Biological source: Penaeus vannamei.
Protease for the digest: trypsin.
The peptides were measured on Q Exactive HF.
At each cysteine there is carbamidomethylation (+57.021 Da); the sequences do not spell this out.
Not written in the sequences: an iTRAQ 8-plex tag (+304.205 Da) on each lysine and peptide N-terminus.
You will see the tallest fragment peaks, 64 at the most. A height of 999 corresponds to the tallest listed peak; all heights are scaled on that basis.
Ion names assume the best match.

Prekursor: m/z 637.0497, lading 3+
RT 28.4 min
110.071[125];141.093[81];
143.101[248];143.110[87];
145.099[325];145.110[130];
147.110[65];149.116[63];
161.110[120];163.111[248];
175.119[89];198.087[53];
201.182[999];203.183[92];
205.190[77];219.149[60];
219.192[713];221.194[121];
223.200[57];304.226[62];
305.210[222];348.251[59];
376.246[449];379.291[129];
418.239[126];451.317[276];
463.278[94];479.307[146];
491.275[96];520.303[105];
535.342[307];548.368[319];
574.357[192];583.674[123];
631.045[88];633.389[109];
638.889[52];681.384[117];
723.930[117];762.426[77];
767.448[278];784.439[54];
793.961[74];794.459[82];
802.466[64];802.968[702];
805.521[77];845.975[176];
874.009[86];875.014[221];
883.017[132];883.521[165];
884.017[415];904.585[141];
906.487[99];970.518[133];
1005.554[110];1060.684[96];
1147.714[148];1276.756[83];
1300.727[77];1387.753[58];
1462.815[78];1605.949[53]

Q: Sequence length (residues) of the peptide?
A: 13 residues in total.

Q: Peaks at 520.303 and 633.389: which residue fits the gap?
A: For a gap of 113.086, the match is leucine or isoleucine (L/I), with residue mass 113.084.

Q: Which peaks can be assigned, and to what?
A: intact tag at 305.210 | a1 at 348.251 | b1 at 376.246 | y1 at 451.317 | b2 at 463.278 | b3 at 520.303 | y2 at 548.368 | y8²⁺ at 574.357 | precursor-H2O³⁺ at 631.045 | b4 at 633.389 | y9²⁺ at 638.889 | b11²⁺ at 681.384 | y11²⁺ at 723.930 | b5 at 762.426 | y12²⁺ at 767.448 | y4 at 805.521 | y5 at 904.585 | b7 at 906.487 | b8 at 1005.554 | y7 at 1060.684 | y8 at 1147.714 | y9 at 1276.756

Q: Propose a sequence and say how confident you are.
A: {"ASGLESGVVTRPK": "99%"}

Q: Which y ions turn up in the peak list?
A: y1, y2, y4, y5, y7, y8, y9, y11 and y12.